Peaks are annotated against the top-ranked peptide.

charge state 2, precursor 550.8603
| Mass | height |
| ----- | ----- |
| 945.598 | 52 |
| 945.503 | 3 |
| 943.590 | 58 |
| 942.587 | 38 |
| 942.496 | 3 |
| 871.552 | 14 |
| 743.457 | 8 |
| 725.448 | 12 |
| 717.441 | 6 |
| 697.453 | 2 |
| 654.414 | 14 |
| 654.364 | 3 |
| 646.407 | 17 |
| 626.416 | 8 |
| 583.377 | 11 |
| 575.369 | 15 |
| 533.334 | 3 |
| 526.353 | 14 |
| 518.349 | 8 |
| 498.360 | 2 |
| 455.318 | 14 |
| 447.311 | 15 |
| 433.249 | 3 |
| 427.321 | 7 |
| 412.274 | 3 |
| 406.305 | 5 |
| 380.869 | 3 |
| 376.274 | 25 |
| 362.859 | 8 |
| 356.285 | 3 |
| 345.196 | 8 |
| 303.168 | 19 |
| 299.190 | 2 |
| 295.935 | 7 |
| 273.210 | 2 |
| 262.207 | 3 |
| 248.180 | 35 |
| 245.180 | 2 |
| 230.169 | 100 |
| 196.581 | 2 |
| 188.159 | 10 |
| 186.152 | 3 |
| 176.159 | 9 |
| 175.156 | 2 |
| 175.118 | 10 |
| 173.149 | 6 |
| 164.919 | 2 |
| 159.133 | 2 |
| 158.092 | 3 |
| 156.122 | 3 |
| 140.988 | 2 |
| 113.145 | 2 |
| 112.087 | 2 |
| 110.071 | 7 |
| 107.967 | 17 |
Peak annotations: 230.17 whole tag; 376.27 y1; 427.32 a2; 447.31 y2; 455.32 b2; 498.36 a3; 518.35 y3; 526.35 b3; 575.37 y4; 583.38 b4; 626.42 a5; 646.41 y5; 654.41 b5; 697.45 a6; 725.45 b6; 743.46 y6
Candidate: K(+229.16)PAGAAK(+229.16), strong
Chemical formula: C44[13C]8H91N11[15N]2O12
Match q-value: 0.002
Stretches of unproven order: none

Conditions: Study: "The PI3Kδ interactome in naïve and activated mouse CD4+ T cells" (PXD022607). The sample was taken from Mus musculus. The sample: material: CD4+ T cell blasts; extract: streptavidin affinity purification; mixed: p110δ-AviTag vs control pull-down, unstimulated vs TCR-stimulated. Protease used: trypsin. Acquisition details: instrument Q Exactive Plus, fragmentation HCD.